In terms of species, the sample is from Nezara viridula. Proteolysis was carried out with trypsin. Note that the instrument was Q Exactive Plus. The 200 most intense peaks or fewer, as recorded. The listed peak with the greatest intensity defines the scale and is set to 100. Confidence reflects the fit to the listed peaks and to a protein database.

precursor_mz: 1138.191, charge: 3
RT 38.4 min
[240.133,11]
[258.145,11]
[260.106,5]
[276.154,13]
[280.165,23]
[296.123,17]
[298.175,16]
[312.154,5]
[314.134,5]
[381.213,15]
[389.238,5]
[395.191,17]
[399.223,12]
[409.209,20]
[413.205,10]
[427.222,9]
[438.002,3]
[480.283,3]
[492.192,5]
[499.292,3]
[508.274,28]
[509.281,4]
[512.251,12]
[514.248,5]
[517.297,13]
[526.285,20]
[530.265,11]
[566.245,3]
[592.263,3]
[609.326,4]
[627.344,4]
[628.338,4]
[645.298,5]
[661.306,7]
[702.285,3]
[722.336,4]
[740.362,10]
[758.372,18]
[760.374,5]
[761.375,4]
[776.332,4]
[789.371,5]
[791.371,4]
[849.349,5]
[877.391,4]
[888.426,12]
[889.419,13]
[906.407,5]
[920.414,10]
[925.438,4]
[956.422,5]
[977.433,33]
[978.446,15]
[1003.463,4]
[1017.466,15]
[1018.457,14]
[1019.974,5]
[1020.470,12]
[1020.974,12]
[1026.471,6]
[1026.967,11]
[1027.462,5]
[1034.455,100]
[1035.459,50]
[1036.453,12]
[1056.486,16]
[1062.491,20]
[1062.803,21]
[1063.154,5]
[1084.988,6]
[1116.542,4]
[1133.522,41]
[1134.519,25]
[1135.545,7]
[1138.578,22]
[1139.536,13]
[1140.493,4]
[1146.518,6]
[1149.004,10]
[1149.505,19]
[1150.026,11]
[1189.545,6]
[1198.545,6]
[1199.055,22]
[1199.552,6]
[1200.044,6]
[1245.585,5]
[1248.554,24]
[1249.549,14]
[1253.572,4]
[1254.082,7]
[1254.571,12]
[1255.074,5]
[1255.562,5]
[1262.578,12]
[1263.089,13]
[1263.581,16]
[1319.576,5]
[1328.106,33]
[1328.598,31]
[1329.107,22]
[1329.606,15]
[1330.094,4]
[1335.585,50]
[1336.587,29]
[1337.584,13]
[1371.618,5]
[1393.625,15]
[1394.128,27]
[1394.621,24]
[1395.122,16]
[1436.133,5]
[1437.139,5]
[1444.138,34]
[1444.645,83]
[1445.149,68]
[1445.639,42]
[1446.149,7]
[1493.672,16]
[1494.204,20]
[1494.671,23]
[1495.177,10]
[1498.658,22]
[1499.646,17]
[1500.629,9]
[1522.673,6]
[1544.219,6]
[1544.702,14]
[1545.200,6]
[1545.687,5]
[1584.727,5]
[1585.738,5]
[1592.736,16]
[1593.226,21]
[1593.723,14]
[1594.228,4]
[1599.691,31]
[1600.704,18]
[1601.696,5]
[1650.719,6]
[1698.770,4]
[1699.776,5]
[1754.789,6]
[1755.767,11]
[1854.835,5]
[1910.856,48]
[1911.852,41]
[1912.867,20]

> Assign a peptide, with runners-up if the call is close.
IDPTVTMMQVEEKPDVTYSDVGGC[Carbamidomethyl]NEQIEK
Confidence: 99%

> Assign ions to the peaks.
y2-H2O at 258.145 | int(MQ) at 260.106 | y2 at 276.154 | int(DPT-H2O) at 296.123 | a3 at 298.175 | int(PDV) at 312.154 | int(DPT) at 314.134 | y3 at 389.238 | a4 at 399.223 | b4-H2O at 409.209 | int(DPTV) at 413.205 | b4 at 427.222 | int(TMMQ) at 492.192 | y4-H2O at 499.292 | b5-H2O at 508.274 | b5-H2O iso1 at 509.281 | y4 at 517.297 | b5 at 526.285 | int(PTVTM) at 530.265 | b6-H2O at 609.326 | b6 at 627.344 | y5-H2O at 628.338 | int(PTVTMM) at 661.306 | b7-H2O at 740.362 | b7 at 758.372 | y6 at 760.374 | y6 iso1 at 761.375 | b14-H2O++ at 791.371 | b8 at 889.419 | y7 at 920.414 | y8 at 977.433 | b9 at 1017.466 | y18++ at 1019.974 | y18++ iso1 at 1020.470 | y18++ iso2 at 1020.974 | y9 at 1034.455 | y9 iso1 at 1035.459 | b10 at 1116.542 | y10 at 1133.522 | y10 iso1 at 1134.519 | y20-NH3++ at 1140.493 | y20++ at 1149.004 | y20++ iso1 at 1149.505 | y21-H2O++ at 1189.545 | y21++ at 1198.545 | b11 at 1245.585 | y11 at 1248.554 | y11 iso1 at 1249.549 | y22-H2O++ at 1253.572 | y22-H2O++ iso1 at 1254.082 | y22++ at 1262.578 | y22++ iso1 at 1263.089 | y22++ iso2 at 1263.581 | y23-NH3++ at 1319.576 | y23++ at 1328.106 | y23++ iso1 at 1328.598 | y23++ iso2 at 1329.107 | y23++ iso3 at 1329.606 | y12 at 1335.585 | y12 iso1 at 1336.587 | y12 iso2 at 1337.584 | y24++ at 1393.625 | y24++ iso1 at 1394.128 | y24++ iso2 at 1394.621 | y24++ iso3 at 1395.122 | y25++ at 1444.138 | y25++ iso1 at 1444.645 | y25++ iso2 at 1445.149 | y25++ iso3 at 1445.639 | y26++ at 1493.672 | y13 at 1498.658 | y27++ at 1544.219 | y28++ at 1592.736 | y28++ iso1 at 1593.226 | y28++ iso2 at 1593.723 | y28++ iso3 at 1594.228 | y14 at 1599.691 | y14 iso1 at 1600.704 | y14 iso2 at 1601.696 | y15 at 1698.770 | y15 iso1 at 1699.776 | y17 at 1910.856 | y17 iso1 at 1911.852 | y17 iso2 at 1912.867

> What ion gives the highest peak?
m/z 1034.455, ion y9, the last 9 residues (GGCNEQIEK), charge 1+.

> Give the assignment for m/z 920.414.
Identity of m/z 920.414: y7 - the last 7 residues (CNEQIEK), charge 1+.

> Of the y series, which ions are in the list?
y2, y3, y4, y6, y7, y8, y9, y10, y11, y12, y13, y14, y15, y17, y18, y20, y21, y22, y23, y24, y25, y26, y27 and y28.

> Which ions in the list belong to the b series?
b4, b5, b6, b7, b8, b9, b10 and b11.